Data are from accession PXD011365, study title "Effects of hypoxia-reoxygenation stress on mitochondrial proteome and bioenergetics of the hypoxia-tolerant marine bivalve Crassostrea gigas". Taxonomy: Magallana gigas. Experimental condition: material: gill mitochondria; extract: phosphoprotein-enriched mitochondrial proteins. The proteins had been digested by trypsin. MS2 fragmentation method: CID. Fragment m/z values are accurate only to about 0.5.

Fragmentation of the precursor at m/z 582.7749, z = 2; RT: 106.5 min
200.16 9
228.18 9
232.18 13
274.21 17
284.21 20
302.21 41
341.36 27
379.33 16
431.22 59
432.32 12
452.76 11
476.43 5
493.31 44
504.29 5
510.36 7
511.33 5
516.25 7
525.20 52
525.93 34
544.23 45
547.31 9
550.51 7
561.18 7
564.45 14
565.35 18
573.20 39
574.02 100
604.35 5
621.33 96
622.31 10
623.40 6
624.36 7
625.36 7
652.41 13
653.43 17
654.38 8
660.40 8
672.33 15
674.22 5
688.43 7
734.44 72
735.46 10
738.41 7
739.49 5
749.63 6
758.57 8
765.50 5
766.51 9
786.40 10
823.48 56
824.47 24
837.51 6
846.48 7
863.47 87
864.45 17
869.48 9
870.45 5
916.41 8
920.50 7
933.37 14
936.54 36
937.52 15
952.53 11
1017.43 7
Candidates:
1. DWEIQNFGR - 0.99
Elemental formula: C52H73N15O16
Calculated mass: 1163.5360 Da
Error: -0.6 ppm
Matched intensity: 60%
Cleavages seen: 7 of 8
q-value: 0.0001
Observed mass: 1163.535 Da
Residues the ladder does not order: G8-R9
Interpreted peaks:
- 232.18: y2
- 274.21: a2
- 284.21: b2-18
- 302.21: b2
- 379.33: y3
- 431.22: b3
- 432.32: b3 iso1
- 493.31: y4
- 525.20: y8^2
- 544.23: b4
- 574.02: p-18^2
- 604.35: y5-17
- 621.33: y5
- 622.31: y5 iso1
- 672.33: b5
- 734.44: y6
- 735.46: y6 iso1
- 786.40: b6
- 846.48: y7-17
- 863.47: y7
- 864.45: y7 iso1
- 916.41: b7-17
- 933.37: b7